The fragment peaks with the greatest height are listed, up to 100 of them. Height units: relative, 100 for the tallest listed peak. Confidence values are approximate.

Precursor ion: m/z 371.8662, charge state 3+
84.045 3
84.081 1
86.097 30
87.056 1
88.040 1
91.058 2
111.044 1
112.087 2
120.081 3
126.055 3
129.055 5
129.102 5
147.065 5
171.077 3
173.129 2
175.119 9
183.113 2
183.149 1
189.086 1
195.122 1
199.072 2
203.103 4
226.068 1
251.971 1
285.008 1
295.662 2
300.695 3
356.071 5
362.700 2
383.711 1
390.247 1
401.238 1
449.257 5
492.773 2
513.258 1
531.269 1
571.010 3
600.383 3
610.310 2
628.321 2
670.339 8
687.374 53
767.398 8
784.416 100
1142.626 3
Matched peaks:
mz,ion
84.05,imm(E-H2O)
86.10,imm(L/I)
112.09,imm(R-NH3)
175.12,y1
189.09,a2
199.07,b2-H2O
295.66,y4^2
449.26,y7^2
492.77,y8^2
513.26,int(PQMR)
610.31,int(PPQMR)
670.34,y5-NH3
687.37,y5
767.40,y6-NH3
784.42,y6
Likeliest peptide: ESLPPQMRR (high)
Modifications: none
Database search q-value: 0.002
Protein: Protein flightless-1 homolog (FLII, Q13045)
Precursor neutral mass: 1112.577 Da

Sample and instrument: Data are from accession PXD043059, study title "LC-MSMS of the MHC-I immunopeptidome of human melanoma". The sample material stems from Homo sapiens. The analysis was done without digesting the sample with a protease. Data were collected on orbitrap.